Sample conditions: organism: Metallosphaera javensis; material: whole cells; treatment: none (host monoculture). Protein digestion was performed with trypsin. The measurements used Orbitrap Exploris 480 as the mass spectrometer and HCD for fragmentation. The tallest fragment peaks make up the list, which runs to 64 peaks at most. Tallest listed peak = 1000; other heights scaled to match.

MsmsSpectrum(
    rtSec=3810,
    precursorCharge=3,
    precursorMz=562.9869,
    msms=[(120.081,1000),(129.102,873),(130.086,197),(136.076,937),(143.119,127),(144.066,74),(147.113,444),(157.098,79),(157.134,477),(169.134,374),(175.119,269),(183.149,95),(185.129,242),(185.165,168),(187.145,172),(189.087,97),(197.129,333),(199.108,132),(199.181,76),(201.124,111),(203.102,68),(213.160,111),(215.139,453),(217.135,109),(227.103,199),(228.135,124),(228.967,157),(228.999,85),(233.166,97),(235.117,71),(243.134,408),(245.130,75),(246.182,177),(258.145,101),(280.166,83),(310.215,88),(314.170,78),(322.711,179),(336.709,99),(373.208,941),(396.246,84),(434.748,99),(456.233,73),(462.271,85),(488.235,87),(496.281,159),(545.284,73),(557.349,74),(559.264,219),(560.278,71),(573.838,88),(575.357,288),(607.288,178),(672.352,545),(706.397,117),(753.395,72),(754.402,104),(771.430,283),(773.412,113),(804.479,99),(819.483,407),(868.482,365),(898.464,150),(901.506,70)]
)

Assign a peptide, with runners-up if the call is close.
YGLKIPFPVIADPEK (confidence 99%)

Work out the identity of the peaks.
y1: 147.11
y3: 373.21
y4: 488.24
y5: 559.26
y6: 672.35
y7: 771.43
y8: 868.48
y8^2: 434.75
b4: 462.27
b5: 575.36
b6^2: 336.71
b7: 819.48
b13^2: 706.40
y1-H2O: 129.10
y1-NH3: 130.09
y2-H2O: 258.15
y7-NH3: 754.40
b5-H2O: 557.35
IA-CO internal: 157.13
PV-CO internal: 169.13
IA internal: 185.13
VI-CO internal: 185.17
PV internal: 197.13
PE-CO internal: 199.11
VI internal: 213.16
PF-CO internal: 217.14
PE internal: 227.10
PF internal: 245.13
PVI internal: 310.22
PVIAD internal: 496.28
imm. F: 120.08
imm. Y: 136.08

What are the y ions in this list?
y1, y3, y4, y5, y6, y7 and y8.